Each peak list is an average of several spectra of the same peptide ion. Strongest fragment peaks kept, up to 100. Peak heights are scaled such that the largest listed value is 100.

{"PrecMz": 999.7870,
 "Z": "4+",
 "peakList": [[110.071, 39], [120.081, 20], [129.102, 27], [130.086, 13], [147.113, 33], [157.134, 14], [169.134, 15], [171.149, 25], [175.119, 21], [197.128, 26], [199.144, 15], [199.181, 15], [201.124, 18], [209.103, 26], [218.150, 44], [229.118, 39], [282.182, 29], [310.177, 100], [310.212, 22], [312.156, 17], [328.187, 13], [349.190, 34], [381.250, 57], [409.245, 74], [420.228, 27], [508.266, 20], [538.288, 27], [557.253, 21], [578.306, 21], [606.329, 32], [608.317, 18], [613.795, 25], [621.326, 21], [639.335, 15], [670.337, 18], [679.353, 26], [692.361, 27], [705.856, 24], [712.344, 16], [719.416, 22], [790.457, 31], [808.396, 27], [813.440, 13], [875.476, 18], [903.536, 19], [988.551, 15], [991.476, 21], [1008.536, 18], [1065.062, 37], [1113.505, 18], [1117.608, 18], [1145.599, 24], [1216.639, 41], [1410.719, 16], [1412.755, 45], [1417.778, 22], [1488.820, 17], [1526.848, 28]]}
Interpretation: Q(pyro)VVVETAANLHAPVIIAGTPGTFTHAGTENLLALVSAMAK
Match confidence: almost certain, 99%
Competing matches: nothing close
Modifications: cyclisation to pyroglutamate on Q1
Molecular formula: C179H291N47O54S
Share of listed intensity explained: 75%
Bonds covered: 20 of 39
Protein match: D-tagatose-1,6-bisphosphate aldolase subunit GatY (gatY, P0C8J6)
Residues: 32-71
Taxon: Escherichia coli
Residues the ladder does not order: Q1-V3, A7-L10, P13-V14, I15-T19, P20-T24, G27-L31, V35-S36
Fragment assignments: 110.071 [imm(H)] | 120.081 [imm(F)] | 129.102 [y1-H2O] | 130.086 [y1-NH3] | 147.113 [y1] | 169.134 [internal PV-CO] | 171.149 [internal VV-CO] | 197.128 [internal PV] | 199.144 [internal VV] | 201.124 [y2-NH3] | 209.103 [internal HA] | 218.150 [y2] | 229.118 [internal VE] | 282.182 [a3] | 310.177 [b3] | 310.212 [internal PVI] | 328.187 [internal VVE] | 349.190 [y3] | 381.250 [a4] | 409.245 [b4] | 420.228 [y4] | 538.288 [b5] | 606.329 [y6] | 621.326 [b6-H2O] | 639.335 [b6] | 692.361 [b7-H2O] | 719.416 [y7] | 790.457 [y8] | 813.440 [y16^2] | 875.476 [b18-NH3^2] | 903.536 [y9] | 1008.536 [b10] | 1065.062 [y21^2] | 1117.608 [a11] | 1145.599 [b11] | 1216.639 [b12] | 1412.755 [b14] | 1417.778 [y14] | 1488.820 [y15]

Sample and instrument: The sample was taken from Escherichia coli. Fragmented by HCD.